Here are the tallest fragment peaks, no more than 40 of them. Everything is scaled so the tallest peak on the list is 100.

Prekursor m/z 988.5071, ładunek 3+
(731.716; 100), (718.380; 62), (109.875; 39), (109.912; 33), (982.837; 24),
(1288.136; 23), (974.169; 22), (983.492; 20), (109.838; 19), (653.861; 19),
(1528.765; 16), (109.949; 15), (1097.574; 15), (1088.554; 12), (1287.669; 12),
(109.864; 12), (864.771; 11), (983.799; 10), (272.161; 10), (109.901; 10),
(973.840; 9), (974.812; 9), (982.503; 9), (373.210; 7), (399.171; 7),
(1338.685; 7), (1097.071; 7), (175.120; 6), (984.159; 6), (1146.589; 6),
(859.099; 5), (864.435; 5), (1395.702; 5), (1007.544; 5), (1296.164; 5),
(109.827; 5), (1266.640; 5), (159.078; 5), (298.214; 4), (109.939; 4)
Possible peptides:
1. SALTPWDPFRELDELQNRLATMFGR: 90%
Modified residues: none
Formula: C132H203N37O39S
Precursor mass error: +7.9 ppm
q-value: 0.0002
Protein: Hsp20/alpha crystallin family protein (C3Y92_06050, A0A4P6HJQ2)
Neutral mass: 2962.499 Da
Stretches of unproven order: S1-A2, P5-D7, P8-D13, L15-G24
Fragment annotation:
* 718.380 = y12²⁺
* 982.837 = p-NH3³⁺
* 653.861 = y11²⁺
* 1528.765 = b13
* 1097.574 = y18²⁺ isotope
* 1088.554 = y18-NH3²⁺
* 272.161 = b3
* 982.503 = p-H2O³⁺
* 373.210 = b4
* 399.171 = internal PWD
* 1097.071 = y18²⁺
* 175.120 = y1
* 1395.702 = b12-H2O
* 1296.164 = y21²⁺
* 159.078 = b2

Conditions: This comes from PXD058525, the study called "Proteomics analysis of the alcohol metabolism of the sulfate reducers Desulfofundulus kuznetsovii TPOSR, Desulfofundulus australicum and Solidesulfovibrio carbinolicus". Recorded for this sample: material: cells; genotype: wild type; treatment: electron donor: ethanol; dose: 20 mM; medium: sulfate basal medium with cobalt and vitamin B12; time: mid-exponential phase. Proteolytic enzyme: trypsin. Spectra from Orbitrap Exploris 480, fragmentation method HCD.